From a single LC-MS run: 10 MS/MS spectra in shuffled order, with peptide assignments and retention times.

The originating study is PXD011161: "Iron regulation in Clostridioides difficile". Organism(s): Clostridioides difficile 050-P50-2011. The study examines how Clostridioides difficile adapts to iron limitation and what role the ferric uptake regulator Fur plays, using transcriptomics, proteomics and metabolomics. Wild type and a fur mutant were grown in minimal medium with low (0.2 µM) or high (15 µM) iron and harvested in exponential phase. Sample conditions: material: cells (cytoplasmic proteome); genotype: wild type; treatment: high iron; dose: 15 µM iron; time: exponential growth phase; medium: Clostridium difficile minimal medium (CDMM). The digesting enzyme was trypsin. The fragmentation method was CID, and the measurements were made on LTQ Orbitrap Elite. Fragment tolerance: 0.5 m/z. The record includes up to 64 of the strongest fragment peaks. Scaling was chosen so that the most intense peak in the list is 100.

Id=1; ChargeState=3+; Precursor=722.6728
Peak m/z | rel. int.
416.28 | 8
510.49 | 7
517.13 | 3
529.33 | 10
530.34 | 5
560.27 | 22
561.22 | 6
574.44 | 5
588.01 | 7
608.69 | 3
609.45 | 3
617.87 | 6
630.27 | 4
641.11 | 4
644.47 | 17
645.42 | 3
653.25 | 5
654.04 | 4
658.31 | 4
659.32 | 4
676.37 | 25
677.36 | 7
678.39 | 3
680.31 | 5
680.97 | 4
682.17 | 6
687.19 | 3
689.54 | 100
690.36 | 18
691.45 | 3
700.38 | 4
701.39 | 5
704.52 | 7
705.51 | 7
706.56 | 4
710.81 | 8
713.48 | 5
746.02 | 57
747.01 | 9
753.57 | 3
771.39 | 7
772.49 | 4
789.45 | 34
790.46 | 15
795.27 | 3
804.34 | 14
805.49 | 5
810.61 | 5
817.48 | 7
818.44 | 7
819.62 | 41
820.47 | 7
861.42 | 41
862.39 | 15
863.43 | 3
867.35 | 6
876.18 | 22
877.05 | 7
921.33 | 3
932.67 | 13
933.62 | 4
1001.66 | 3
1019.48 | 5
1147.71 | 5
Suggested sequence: SSQIIM[Oxidation]LPGGFSAGDEPDGSGK (confidence 0.99)
Matched peaks: 560.27 y6 | 804.34 y8 | 861.42 y9 | 1019.48 y11 | 689.54 y15 2+ | 746.02 y16 2+ | 819.62 y17 2+ | 876.18 y18 2+ | 932.67 y19 2+ | 416.28 b4 | 529.33 b5 | 676.37 b6 | 789.45 b7 | 1147.71 b11 | 617.87 b12 2+ | 658.31 b6-H2O | 659.32 b6-NH3 | 771.39 b7-H2O | 644.47 b13-H2O 2+ | 530.34 b5 iso1 | 561.22 y6 iso1 | 677.36 b6 iso1 | 790.46 b7 iso1 | 805.49 y8 iso1 | 862.39 y9 iso1
Eluted at 64.2 min

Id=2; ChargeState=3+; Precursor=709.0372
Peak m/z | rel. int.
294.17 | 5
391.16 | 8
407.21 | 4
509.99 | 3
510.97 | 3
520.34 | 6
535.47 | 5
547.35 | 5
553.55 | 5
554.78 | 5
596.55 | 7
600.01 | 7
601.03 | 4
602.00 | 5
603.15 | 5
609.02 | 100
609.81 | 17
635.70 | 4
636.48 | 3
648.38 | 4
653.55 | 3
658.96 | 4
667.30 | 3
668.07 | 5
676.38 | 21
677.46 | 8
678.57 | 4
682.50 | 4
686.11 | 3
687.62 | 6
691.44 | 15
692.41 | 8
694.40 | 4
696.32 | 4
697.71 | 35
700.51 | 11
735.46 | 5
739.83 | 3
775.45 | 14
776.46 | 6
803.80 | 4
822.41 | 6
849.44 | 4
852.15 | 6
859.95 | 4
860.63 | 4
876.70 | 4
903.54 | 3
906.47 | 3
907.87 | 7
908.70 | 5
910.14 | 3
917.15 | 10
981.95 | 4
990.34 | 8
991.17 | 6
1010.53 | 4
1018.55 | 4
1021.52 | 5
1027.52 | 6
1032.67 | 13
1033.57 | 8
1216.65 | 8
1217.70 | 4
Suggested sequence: KFVSTLVQDSNGNSQLIM[Oxidation]K (confidence 0.99)
Matched peaks: 294.17 y2 | 407.21 y3 | 520.34 y4 | 648.38 y5 | 735.46 y6 | 849.44 y7 | 906.47 y8 | 510.97 y9 2+ | 676.38 b6 | 775.45 b7 | 903.54 b8 | 1018.55 b9 | 509.99 b9 2+ | 859.95 b16 2+ | 677.46 b6 iso1 | 776.46 b7 iso1
Eluted at 51.4 min

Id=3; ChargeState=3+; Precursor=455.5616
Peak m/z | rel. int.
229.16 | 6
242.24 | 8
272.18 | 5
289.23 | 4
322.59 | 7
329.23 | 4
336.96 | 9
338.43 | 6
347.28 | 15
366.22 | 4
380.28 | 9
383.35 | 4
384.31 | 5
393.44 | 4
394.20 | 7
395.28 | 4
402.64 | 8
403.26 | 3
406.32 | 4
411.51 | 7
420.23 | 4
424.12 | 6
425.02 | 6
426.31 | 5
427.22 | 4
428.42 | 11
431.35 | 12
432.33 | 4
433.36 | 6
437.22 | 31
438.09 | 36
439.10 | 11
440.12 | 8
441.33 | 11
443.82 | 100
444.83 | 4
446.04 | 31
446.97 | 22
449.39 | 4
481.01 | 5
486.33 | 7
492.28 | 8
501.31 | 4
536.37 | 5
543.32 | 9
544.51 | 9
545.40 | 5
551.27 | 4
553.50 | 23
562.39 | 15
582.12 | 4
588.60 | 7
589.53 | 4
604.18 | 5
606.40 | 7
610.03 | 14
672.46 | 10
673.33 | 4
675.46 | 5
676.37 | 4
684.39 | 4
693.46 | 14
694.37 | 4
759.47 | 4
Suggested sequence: KLPFGESNSEEK (confidence 0.99)
Matched peaks: 492.28 y4 | 606.40 y5 | 693.46 y6 | 347.28 y6 2+ | 562.39 y10 2+ | 242.24 b2 | 486.33 b4 | 543.32 b5 | 672.46 b6 | 336.96 b6 2+ | 759.47 b7 | 380.28 b7 2+ | 437.22 b8 2+ | 431.35 y8-H2O 2+ | 553.50 y10-H2O 2+ | 428.42 b8-H2O 2+ | 610.03 b11 2+ or y11-H2O 2+ | 673.33 b6 iso1 | 694.37 y6 iso1
Eluted at 34.1 min

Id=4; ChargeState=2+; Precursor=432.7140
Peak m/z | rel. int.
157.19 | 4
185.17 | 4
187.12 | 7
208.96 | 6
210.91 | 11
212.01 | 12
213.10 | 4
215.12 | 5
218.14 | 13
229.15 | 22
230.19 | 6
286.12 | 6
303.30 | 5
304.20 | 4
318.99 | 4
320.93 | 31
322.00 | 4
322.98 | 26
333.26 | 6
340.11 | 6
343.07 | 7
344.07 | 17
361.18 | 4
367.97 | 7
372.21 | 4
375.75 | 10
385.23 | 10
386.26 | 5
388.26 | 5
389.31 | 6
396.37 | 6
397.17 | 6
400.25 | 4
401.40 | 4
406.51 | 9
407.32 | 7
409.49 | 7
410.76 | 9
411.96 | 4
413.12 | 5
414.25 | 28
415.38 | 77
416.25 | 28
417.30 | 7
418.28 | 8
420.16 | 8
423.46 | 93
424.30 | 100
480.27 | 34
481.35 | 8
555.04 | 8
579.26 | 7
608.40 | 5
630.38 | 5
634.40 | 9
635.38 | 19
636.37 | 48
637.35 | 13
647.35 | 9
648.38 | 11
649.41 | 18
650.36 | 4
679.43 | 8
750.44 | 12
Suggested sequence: NNGVFDAK (confidence 0.99)
Matched peaks: 218.14 y2 | 333.26 y3 | 480.27 y4 | 579.26 y5 | 636.37 y6 | 750.44 y7 | 375.75 y7 2+ | 229.15 b2 | 286.12 b3 | 385.23 b4 | 647.35 b6 | 212.01 b2-NH3 | 630.38 b6-NH3 | 423.46 parent-H2O 2+ | 481.35 y4 iso1 | 637.35 y6 iso1
Eluted at 27.1 min

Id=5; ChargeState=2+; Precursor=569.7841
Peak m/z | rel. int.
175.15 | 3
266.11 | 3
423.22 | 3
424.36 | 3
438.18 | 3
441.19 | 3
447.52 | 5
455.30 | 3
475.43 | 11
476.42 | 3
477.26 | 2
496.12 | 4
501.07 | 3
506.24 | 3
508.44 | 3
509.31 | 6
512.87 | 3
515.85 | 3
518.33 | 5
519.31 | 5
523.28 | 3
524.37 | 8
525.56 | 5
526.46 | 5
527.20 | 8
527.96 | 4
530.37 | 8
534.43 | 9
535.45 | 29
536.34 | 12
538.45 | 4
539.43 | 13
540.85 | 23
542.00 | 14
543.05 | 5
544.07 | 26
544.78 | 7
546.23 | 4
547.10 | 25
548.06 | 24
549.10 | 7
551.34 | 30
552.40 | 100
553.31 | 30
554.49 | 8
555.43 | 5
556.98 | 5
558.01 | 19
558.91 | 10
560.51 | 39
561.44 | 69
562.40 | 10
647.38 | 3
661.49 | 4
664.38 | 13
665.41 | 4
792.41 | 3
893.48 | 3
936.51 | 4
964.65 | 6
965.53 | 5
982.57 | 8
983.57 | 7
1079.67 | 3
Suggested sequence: RGYTGEQTAR (confidence 0.99)
Matched peaks: 175.15 y1 | 475.43 y4 | 661.49 y6 | 982.57 y9 | 535.45 b5 | 664.38 b6 | 792.41 b7 | 893.48 b8 | 518.33 b5-NH3 | 647.38 b6-NH3 | 560.51 parent-H2O 2+ | 476.42 y4 iso1 | 536.34 b5 iso1 | 665.41 b6 iso1
Eluted at 13.1 min

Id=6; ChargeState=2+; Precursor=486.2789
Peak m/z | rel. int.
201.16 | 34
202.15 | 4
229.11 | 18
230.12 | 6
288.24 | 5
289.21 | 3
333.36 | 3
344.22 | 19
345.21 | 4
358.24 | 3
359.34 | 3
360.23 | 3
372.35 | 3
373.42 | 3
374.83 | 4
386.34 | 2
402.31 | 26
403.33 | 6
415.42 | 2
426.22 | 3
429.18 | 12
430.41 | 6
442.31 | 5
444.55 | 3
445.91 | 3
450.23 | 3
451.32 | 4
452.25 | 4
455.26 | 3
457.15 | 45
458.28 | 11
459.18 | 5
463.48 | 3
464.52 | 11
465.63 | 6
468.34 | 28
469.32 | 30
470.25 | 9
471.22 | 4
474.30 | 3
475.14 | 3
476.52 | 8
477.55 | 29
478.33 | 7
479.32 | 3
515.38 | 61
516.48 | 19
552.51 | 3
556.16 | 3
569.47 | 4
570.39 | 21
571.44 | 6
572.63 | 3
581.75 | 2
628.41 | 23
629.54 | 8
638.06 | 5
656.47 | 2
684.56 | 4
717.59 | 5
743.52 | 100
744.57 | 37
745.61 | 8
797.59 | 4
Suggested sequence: DIDILNLR (confidence 0.99)
Matched peaks: 288.24 y2 | 402.31 y3 | 515.38 y4 | 628.41 y5 | 743.52 y6 | 229.11 b2 | 344.22 b3 | 457.15 b4 | 570.39 b5 | 797.59 b7 | 201.16 a2 | 477.55 parent-H2O 2+ | 403.33 y3 iso1 | 458.28 b4 iso1 | 516.48 y4 iso1 | 571.44 b5 iso1 | 629.54 y5 iso1 | 744.57 y6 iso1
Eluted at 67.6 min

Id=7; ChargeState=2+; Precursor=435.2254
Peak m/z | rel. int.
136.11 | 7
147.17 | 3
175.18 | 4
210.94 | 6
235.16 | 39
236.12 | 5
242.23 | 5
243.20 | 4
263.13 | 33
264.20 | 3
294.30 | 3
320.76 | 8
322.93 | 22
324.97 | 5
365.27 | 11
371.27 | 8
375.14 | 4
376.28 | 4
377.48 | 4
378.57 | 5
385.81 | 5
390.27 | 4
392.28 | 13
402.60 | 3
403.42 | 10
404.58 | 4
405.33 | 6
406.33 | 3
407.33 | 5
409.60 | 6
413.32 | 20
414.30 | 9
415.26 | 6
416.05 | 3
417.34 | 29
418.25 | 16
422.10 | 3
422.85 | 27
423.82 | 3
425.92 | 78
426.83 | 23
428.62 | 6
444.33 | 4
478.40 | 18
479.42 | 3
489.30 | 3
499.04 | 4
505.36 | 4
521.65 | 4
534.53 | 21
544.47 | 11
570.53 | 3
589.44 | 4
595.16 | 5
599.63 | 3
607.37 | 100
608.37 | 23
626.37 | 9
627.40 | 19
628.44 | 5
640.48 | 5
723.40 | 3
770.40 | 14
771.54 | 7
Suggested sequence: VYEIAM[Oxidation]K (confidence 0.99)
Matched peaks: 147.17 y1 | 294.30 y2 | 365.27 y3 | 478.40 y4 | 607.37 y5 | 770.40 y6 | 263.13 b2 | 392.28 b3 | 505.36 b4 | 723.40 b6 | 589.44 y5-H2O | 235.16 a2 | 425.92 parent-H2O 2+ | 136.11 imm Y | 479.42 y4 iso1 | 608.37 y5 iso1 | 771.54 y6 iso1
Eluted at 27.2 min

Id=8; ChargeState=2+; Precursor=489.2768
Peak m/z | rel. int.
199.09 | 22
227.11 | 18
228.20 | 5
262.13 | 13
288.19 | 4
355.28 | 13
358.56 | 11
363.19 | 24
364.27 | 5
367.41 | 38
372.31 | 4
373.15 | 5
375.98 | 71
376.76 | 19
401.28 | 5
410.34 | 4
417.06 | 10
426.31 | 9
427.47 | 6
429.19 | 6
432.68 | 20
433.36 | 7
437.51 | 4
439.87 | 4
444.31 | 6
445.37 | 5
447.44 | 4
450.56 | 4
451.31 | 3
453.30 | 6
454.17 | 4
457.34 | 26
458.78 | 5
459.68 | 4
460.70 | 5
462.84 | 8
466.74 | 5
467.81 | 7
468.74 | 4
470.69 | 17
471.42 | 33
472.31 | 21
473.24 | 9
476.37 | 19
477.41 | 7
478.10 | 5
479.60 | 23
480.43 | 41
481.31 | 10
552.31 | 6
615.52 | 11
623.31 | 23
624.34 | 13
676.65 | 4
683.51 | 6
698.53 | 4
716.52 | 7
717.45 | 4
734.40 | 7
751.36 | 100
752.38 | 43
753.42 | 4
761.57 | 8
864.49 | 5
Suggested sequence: IIQM[Oxidation]ITSR (confidence 0.99)
Matched peaks: 262.13 y2 | 363.19 y3 | 476.37 y4 | 623.31 y5 | 751.36 y6 | 375.98 y6 2+ | 864.49 y7 | 432.68 y7 2+ | 227.11 b2 | 355.28 b3 | 716.52 b6 | 734.40 y6-NH3 | 367.41 y6-H2O 2+ | 199.09 a2 | 480.43 parent-H2O 2+ | 364.27 y3 iso1 | 477.41 y4 iso1 | 717.45 b6 iso1 | 752.38 y6 iso1
Eluted at 28.9 min

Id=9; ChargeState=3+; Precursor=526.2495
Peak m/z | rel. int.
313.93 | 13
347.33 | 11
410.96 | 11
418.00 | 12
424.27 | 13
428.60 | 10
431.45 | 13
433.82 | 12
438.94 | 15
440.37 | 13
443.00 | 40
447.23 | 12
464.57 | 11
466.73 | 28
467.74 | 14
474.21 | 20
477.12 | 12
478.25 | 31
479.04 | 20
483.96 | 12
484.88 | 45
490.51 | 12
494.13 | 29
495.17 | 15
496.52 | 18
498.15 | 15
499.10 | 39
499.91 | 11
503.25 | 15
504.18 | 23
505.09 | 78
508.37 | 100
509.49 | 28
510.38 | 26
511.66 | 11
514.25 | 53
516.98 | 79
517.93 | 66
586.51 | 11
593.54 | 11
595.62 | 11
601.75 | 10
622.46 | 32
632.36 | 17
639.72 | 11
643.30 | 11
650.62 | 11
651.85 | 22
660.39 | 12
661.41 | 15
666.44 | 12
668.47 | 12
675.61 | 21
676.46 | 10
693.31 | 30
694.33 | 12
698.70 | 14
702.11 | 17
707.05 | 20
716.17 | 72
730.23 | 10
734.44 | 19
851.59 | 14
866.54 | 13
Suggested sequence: VEHIEEM[Oxidation]ASM[Oxidation]IQK (confidence 0.95)
Matched peaks: 622.46 y5 | 693.31 y6 | 347.33 y6 2+ | 484.88 y8 2+ | 443.00 b7 2+ | 478.25 b8 2+ | 651.85 b11 2+ | 716.17 b12 2+ | 694.33 y6 iso1
Eluted at 31.3 min

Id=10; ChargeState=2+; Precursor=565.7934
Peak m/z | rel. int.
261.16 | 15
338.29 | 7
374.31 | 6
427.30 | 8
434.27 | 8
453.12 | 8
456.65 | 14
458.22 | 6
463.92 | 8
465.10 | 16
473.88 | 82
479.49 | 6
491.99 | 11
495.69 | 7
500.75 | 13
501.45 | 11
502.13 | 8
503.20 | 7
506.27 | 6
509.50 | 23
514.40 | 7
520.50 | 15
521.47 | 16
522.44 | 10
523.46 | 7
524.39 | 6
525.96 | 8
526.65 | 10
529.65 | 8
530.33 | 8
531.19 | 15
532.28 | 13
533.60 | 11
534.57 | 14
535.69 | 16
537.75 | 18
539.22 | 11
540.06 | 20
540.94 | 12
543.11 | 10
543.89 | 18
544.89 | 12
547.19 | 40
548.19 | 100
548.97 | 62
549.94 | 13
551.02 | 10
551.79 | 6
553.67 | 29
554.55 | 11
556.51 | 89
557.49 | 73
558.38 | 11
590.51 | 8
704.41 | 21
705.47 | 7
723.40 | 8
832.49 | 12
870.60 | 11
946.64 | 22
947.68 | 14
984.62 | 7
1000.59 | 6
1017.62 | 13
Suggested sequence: IANQNSELNK (confidence 0.99)
Matched peaks: 261.16 y2 | 374.31 y3 | 590.51 y5 | 704.41 y6 | 832.49 y7 | 946.64 y8 | 473.88 y8 2+ | 1017.62 y9 | 509.50 y9 2+ | 427.30 b4 | 870.60 b8 | 984.62 b9 | 1000.59 y9-NH3 | 556.51 parent-H2O 2+ | 705.47 y6 iso1 | 947.68 y8 iso1
Eluted at 18.0 min